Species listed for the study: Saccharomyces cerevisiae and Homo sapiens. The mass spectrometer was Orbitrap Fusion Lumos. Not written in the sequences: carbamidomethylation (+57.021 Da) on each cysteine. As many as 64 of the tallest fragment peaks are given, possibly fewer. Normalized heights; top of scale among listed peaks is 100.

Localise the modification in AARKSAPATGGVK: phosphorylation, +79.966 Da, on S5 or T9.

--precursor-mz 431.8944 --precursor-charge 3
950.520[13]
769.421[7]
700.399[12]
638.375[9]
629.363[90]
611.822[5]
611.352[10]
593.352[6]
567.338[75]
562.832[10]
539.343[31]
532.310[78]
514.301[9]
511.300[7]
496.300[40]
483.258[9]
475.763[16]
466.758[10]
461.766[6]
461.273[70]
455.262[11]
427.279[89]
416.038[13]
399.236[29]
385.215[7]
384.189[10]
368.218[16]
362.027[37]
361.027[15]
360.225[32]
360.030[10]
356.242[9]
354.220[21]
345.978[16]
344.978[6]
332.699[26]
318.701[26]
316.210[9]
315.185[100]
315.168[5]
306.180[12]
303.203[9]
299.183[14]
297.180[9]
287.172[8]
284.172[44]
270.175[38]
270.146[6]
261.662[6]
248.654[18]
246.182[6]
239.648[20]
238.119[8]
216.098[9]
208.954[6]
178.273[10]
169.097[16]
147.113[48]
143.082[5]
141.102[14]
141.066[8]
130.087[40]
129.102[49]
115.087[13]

Judged by y7²⁺ at 315.185, y6 at 532.310 and y7 at 629.363, the fit is to S5 and not to T9. The site is S5: AARKS(+79.97)APATGGVK.

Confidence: 99%
Peaks accounted for: 115.09 -> a2; 129.10 -> y1-H2O; 130.09 -> y1-NH3; 141.10 -> internal AP-CO; 143.08 -> b2; 147.11 -> y1; 169.10 -> internal AP; 216.10 -> internal TGG; 246.18 -> y2; 248.65 -> b5-H3PO4²⁺; 270.15 -> internal PAT; 284.17 -> b6-H3PO4²⁺; 299.18 -> b3; 303.20 -> y3; 306.18 -> y7-H2O²⁺; 315.17 -> internal TGGV; 315.19 -> y7²⁺; 332.70 -> b7-H3PO4²⁺; 356.24 -> internal ARK; 360.23 -> y4; 368.22 -> b8-H3PO4²⁺; 384.19 -> internal PATGG; 385.22 -> y9-H3PO4²⁺; 399.24 -> precursor-H3PO4³⁺; 427.28 -> b4; 461.27 -> y5; 475.76 -> b11-H3PO4²⁺; 483.26 -> internal PATGGV; 496.30 -> b5-H3PO4; 514.30 -> y6-H2O; 532.31 -> y6; 562.83 -> y12-H3PO4²⁺; 567.34 -> b6-H3PO4; 611.35 -> y7-H2O; 611.82 -> y12²⁺; 629.36 -> y7; 700.40 -> y8; 769.42 -> y9-H3PO4; 950.52 -> b11-H3PO4